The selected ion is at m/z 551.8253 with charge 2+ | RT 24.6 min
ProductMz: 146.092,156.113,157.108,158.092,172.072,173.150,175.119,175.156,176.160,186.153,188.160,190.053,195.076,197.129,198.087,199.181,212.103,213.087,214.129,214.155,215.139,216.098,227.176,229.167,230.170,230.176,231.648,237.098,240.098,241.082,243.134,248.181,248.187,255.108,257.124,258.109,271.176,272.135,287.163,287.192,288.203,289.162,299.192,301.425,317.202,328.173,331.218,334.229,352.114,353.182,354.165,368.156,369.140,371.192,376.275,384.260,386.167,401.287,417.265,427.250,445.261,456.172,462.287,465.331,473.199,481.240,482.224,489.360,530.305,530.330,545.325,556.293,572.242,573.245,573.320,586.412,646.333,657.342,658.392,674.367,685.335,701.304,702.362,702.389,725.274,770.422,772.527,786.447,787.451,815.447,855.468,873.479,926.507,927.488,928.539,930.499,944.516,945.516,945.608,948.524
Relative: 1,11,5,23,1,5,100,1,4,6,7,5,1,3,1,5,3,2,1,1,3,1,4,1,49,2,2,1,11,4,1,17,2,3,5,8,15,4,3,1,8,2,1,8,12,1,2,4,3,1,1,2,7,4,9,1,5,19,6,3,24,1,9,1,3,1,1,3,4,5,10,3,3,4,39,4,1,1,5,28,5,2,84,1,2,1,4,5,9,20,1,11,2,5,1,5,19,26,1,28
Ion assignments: y1 (175.119), y2 (288.203), y3 (401.287), y4 (530.330), y5 (658.392), y6 (786.447), b1 (317.202), b2 (445.261), b3 (573.320), b4 (702.362), b5 (815.447), b6 (928.539), y1-H2O (157.108), y1-NH3 (158.092), y2-NH3 (271.176), y3-NH3 (384.260), b2-H2O (427.250), b3-NH3 (556.293), b4-NH3 (685.335), a2 (417.265), a3 (545.325), a4 (674.367), a5 (787.451), internal IL-CO (199.181), internal EI-CO (215.139), internal IL (227.176), internal QE-H2O (240.098), internal EI (243.134), internal QQ (257.124), internal QE (258.109), internal QEI-H2O (353.182), internal QQE-H2O (368.156), internal QEI (371.192), internal QQE (386.167), intact tag (230.170)
Leading candidate: (+229.16)-SQQEILR (very high, 99%)
PTMs: a TMT 6/10/11-plex tag on the N-terminus
Theoretical neutral mass: 1101.6345 Da
Error: +1.4 ppm
Matched intensity: 65%
Organism: Mus musculus
Precursor neutral mass: 1101.636 Da
Order not shown by the fragments: none

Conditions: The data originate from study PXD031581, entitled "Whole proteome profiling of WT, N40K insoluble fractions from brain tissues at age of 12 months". Species sampled: Mus musculus. Hippocampus extracted with RIPA; insoluble pellet in 8 M urea/2% SDS, in-gel digestion, TMT labeling, basic pH RP-HPLC into 80 fractions, 2.5 h C18 nanoLC gradient, Q Exactive HF data-dependent MS/MS. Conditions of this sample: run type: fraction series; material: hippocampus; time: 12 months of age; extract: RIPA-insoluble fraction (8 M urea, 2% SDS); tmt mix: wild type and N40K transgenic; fraction: 28. The sample was digested using trypsin. Peptides were fragmented with HCD and the spectra were recorded on Q Exactive HF.